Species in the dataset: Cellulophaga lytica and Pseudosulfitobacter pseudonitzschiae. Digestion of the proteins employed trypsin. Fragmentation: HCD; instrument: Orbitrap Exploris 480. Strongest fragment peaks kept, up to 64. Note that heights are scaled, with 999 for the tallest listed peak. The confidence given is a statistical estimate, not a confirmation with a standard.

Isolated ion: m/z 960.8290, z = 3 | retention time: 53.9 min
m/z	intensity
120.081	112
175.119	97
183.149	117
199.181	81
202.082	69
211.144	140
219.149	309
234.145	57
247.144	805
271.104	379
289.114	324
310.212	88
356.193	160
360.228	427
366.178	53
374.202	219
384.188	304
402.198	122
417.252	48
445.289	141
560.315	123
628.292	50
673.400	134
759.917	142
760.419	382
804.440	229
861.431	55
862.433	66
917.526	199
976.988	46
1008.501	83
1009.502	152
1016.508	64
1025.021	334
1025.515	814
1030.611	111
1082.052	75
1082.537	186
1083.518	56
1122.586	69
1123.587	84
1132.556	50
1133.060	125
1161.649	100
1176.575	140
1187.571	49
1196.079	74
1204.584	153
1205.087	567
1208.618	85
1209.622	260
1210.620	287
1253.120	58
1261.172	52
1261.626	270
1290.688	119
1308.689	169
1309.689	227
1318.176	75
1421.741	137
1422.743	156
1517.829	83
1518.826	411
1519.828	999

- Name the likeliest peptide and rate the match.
  VFIIGSTNPSSENLMEMLLMLDAAKR
Probability correct: 0.99

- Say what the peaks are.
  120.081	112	immonium F
175.119	97	y1
183.149	117	unknown
199.181	81	unknown
202.082	69	unknown
211.144	140	unknown
219.149	309	a2
234.145	57	unknown
247.144	805	b2
271.104	379	unknown
289.114	324	unknown
310.212	88	unknown
356.193	160	unknown
360.228	427	b3
366.178	53	unknown
374.202	219	unknown
384.188	304	unknown
402.198	122	unknown
417.252	48	unknown
445.289	141	y4
560.315	123	y5
628.292	50	internal-PSSENL
673.400	134	y6
759.917	142	unknown
760.419	382	unknown
804.440	229	y7
861.431	55	unknown
862.433	66	unknown
917.526	199	y8
976.988	46	unknown
1008.501	83	unknown
1009.502	152	unknown
1016.508	64	y18-NH3++
1025.021	334	y18++
1025.515	814	unknown
1030.611	111	y9
1082.052	75	unknown
1082.537	186	unknown
1083.518	56	unknown
1122.586	69	unknown
1123.587	84	unknown
1132.556	50	y20++
1133.060	125	y20++ 13C
1161.649	100	y10
1176.575	140	unknown
1187.571	49	unknown
1196.079	74	y22-NH3++
1204.584	153	y22++
1205.087	567	unknown
1208.618	85	unknown
1209.622	260	unknown
1210.620	287	unknown
1253.120	58	unknown
1261.172	52	unknown
1261.626	270	unknown
1290.688	119	y11
1308.689	169	unknown
1309.689	227	unknown
1318.176	75	unknown
1421.741	137	y12
1422.743	156	y12 13C
1517.829	83	unknown
1518.826	411	unknown
1519.828	999	unknown
Probably mixed in: SGGSIPIVSLFEQELQSK (2+, m/z 960.01): b3 202.082, y2 234.145, b4 289.114, b5 402.198, y7 861.431, y8 1008.501, y10 1208.618, y13 1517.829